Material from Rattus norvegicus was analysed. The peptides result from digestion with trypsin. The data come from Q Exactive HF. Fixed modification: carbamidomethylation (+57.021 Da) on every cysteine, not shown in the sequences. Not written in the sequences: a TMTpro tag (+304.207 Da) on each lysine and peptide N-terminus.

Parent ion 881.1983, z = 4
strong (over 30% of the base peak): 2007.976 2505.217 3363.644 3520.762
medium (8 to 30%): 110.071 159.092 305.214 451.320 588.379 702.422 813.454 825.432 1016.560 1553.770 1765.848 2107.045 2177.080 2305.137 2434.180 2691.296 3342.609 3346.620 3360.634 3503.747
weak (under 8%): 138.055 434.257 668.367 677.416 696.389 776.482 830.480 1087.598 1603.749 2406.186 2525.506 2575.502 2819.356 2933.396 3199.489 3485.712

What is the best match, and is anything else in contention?
EYVELCNGAGRPDLEVAQEAWQNHK [99%]

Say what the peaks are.
imm H 110.071, imm W 159.092, tag ion 305.214, b1+ 434.257, y1+ 451.320, y2+ 588.379, b3+ 696.389, y3+ 702.422, y4-NH3+ 813.454, b4+ 825.432, y4+ 830.480, y5+ 1016.560, y6+ 1087.598, b11+ 1553.770, b13+ 1765.848, b15+ 2007.976, b16+ 2107.045

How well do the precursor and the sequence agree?
The calculated m/z equals 881.1986; accordingly, the error equals -0.4 ppm.

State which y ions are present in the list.
y1, y2, y3, y4, y5 and y6.

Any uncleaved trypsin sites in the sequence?
No missed cleavages.